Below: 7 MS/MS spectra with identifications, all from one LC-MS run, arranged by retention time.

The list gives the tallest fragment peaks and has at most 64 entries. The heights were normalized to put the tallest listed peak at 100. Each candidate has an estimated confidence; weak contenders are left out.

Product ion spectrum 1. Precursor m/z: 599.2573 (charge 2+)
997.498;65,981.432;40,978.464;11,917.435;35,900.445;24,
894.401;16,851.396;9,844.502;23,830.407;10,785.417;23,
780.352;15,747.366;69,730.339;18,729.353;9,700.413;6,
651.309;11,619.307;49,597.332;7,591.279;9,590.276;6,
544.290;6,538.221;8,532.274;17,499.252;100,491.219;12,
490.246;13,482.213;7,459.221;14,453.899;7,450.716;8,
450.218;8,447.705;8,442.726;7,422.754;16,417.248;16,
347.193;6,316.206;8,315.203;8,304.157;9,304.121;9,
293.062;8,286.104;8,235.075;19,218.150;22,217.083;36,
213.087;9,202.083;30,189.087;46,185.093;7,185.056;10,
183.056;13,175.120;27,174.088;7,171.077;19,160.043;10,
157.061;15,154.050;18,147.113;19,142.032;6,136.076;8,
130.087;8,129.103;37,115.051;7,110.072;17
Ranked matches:
- SESM(ox)QSDLER	high
Explained intensity: 38%
From protein: Tetraspanin-13a (tspan13a, Q6DG37)
Location: 115-124
Precursor neutral mass: 1196.500 Da
Fragment ions:
  747.366 y6
  619.307 y5
  189.087 a2
  981.432 y8
  217.083 b2
  917.435 y8-CH4SO
  175.120 y1
  730.339 y6-NH3
  532.274 y4
  417.248 y3
  894.401 y7
  459.221 y8-CH4SO²⁺
  491.219 y8²⁺
  830.407 y7-CH4SO
  729.353 y6-H2O
  286.104 b3-H2O
  447.705 y7²⁺
  482.213 y8-H2O²⁺

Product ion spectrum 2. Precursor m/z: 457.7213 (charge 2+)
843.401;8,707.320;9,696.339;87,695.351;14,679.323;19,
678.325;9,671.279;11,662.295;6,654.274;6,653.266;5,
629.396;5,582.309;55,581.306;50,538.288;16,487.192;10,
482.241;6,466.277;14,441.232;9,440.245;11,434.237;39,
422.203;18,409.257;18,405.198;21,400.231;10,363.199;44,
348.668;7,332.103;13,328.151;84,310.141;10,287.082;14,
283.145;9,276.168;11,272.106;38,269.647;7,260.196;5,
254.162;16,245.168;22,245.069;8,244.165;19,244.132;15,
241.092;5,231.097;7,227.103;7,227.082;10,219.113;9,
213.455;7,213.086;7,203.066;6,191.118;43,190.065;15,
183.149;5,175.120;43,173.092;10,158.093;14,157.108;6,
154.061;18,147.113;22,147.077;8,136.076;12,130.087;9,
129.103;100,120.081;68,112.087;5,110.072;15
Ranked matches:
- AFDDYKR	high
Explained intensity: 32%
From protein: Caspase-6 (casp6a, Q52KK6)
Location: 97-103
Precursor neutral mass: 913.428 Da
Fragment ions:
  696.339 y5
  120.081 immonium F
  581.306 y4
  175.120 y1
  191.118 a2
  422.203 y6²⁺
  158.093 y1-NH3
  466.277 y3
  136.076 immonium Y
  678.325 y5-H2O
  219.113 b2
  843.401 y6
  348.668 y5²⁺
  157.108 y1-H2O
  112.087 immonium R-NH3

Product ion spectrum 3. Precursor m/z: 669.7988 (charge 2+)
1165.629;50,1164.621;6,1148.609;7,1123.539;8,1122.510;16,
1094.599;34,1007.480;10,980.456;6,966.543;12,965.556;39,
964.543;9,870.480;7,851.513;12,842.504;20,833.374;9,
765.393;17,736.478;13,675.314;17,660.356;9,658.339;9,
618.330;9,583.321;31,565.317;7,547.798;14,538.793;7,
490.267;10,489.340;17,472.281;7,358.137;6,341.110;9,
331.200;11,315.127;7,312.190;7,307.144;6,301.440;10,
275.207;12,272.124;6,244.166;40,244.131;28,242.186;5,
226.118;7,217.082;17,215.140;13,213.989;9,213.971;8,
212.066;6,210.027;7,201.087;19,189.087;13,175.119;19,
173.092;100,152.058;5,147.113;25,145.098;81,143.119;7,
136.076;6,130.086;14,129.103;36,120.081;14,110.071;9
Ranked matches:
- SEDGGQFQDSIR	fairly high
Explained intensity: 13%
From protein: Dedicator of cytokinesis 5 (dock5, A8E1V7)
Location: 780-791
Precursor neutral mass: 1337.583 Da
Fragment ions:
  175.119 y1
  765.393 y6
  217.082 b2
  1122.510 y10
  120.081 immonium F
  189.087 a2
  1007.480 y9
  490.267 y4
  618.330 y5

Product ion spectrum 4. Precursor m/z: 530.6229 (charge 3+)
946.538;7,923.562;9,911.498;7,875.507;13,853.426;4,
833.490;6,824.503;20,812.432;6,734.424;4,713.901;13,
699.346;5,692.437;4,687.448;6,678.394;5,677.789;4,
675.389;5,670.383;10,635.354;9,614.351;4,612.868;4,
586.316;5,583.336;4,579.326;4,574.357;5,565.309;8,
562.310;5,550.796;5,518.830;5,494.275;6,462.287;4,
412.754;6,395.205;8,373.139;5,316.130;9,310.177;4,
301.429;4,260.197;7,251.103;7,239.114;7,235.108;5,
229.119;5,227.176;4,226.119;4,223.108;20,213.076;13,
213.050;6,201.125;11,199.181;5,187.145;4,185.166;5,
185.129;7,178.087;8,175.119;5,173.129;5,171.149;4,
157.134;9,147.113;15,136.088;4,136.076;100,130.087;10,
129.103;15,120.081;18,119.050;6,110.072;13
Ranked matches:
- YSDSTLVHINTVIK	high
Explained intensity: 52%
From protein: Reticulon (rtn4a, Q4G5W2)
Location: 221-234
Precursor neutral mass: 1588.847 Da
Fragment ions:
  136.076 immonium Y
  824.503 y7
  223.108 a2
  129.103 y1-H2O
  147.113 y1
  110.072 immonium H
  713.901 y13²⁺
  201.125 internal-TV
  670.383 y12²⁺
  130.087 y1-NH3
  923.562 y8
  251.103 b2
  260.197 y2
  412.754 y7²⁺
  687.448 y6
  574.357 y5
  173.129 internal-TV-CO
  518.830 y9²⁺
  612.868 y11²⁺
  462.287 y8²⁺

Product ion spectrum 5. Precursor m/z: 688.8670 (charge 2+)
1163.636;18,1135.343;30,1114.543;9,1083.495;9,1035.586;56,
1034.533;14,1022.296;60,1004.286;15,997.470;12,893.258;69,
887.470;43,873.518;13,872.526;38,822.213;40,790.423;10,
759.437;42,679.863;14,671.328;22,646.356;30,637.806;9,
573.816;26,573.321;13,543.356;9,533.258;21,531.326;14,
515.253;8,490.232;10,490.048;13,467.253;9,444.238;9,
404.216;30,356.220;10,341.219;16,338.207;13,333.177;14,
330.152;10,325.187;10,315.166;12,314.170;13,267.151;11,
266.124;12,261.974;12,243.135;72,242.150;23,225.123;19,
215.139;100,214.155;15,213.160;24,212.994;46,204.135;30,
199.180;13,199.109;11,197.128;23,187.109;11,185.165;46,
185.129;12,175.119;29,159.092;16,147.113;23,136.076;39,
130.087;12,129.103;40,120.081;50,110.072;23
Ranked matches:
- QLTFPSC(cam)PSVIK	high
Explained intensity: 19%
From protein: Tetraspanin (cd9r, Q6P0W1)
Location: 172-183
Precursor neutral mass: 1375.719 Da
Fragment ions:
  120.081 immonium F
  887.470 y8
  129.103 y1-H2O
  242.150 b2
  147.113 y1
  225.123 b2-NH3
  214.155 a2
  1034.533 y9
  679.863 precursor-H2O²⁺
  130.087 y1-NH3
  790.423 y7
  325.187 b3-H2O
  444.238 y8²⁺
  543.356 y5
Looks chimeric with: VLQYLIDEVKR/2 at m/z 688.40, with y1 175.119, b2 213.160, b3 341.219, y4 531.326, y5 646.356, y6 759.437, y7 872.526, y8 1035.586

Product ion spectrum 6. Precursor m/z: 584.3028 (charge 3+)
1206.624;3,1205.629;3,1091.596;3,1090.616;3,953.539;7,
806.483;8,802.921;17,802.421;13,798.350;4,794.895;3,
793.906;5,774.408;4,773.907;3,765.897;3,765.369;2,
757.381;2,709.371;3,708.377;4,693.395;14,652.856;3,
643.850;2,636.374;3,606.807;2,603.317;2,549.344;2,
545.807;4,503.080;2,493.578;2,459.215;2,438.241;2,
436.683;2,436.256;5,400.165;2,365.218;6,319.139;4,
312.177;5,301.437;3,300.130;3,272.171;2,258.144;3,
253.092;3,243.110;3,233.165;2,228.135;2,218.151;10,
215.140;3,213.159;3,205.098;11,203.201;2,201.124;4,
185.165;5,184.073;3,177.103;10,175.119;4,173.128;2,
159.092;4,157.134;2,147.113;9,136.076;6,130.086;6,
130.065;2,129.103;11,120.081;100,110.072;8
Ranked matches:
- FGNQVDHFLGSLAFAK	high
Explained intensity: 80%
From protein: GDP-fucose protein O-fucosyltransferase 1 (pofut1, F1R676)
Location: 49-64
Precursor neutral mass: 1749.887 Da
Fragment ions:
  120.081 immonium F
  802.921 y15²⁺+i
  693.395 y7
  802.421 y15²⁺
  205.098 b2
  129.103 y1-H2O
  177.103 a2
  218.151 y2
  147.113 y1
  110.072 immonium H
  806.483 y8
  953.539 y9
  365.218 y3
  130.086 y1-NH3
  793.906 b15-H2O²⁺
  436.256 y4
  545.807 y10²⁺
  201.124 y2-NH3
  708.377 y13-NH3²⁺
  798.350 b7
  319.139 b3
  774.408 y14²⁺+i
  300.130 internal-GNQ
  1206.624 y11+i
  1205.629 y11
  1090.616 y10
  243.110 internal-NQ
  773.907 y14²⁺
  652.856 y12²⁺
  636.374 y6
  253.092 internal-DH
  258.144 internal-LGS
  603.317 y11²⁺
  549.344 y5
  643.850 y12-H2O²⁺
  228.135 internal-QV
  400.165 internal-DHF

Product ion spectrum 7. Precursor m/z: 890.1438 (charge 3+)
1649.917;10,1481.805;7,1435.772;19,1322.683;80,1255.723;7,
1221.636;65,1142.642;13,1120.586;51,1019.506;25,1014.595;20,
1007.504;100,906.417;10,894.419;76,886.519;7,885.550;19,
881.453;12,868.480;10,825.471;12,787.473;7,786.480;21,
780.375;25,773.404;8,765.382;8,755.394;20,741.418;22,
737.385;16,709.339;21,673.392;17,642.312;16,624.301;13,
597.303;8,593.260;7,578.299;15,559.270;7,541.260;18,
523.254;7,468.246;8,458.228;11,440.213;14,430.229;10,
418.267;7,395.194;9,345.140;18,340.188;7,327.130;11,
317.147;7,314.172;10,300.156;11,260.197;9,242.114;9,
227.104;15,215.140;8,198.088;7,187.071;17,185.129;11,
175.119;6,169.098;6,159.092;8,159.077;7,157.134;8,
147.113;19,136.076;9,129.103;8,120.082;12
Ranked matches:
- ALELYSDNIPAPELQEVLNEGILK	high
Explained intensity: 28%
From protein: Protein disulfide-isomerase A6 (pdia6, Q803F3)
Location: 265-288
Precursor neutral mass: 2667.410 Da
Fragment ions:
  1019.506 b9
  741.418 y13²⁺
  786.480 y7
  1014.595 y9
  885.550 y8
  147.113 y1
  673.392 y6
  440.213 internal-DNIP
  1142.642 y10
  825.471 y15²⁺
  185.129 b2
  300.156 internal-EGI
  906.417 b8
  1649.917 y15
  314.172 b3
  395.194 internal-PAPE
  136.076 immonium Y
  260.197 y2
  129.103 y1-H2O
  468.246 internal-PELQ
  157.134 a2
  340.188 internal-PEL
  1481.805 y13
  1255.723 y11

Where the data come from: Derived from Danio rerio. Digestion protease: trypsin. Precursors were fragmented using HCD; instrument: Q Exactive HF.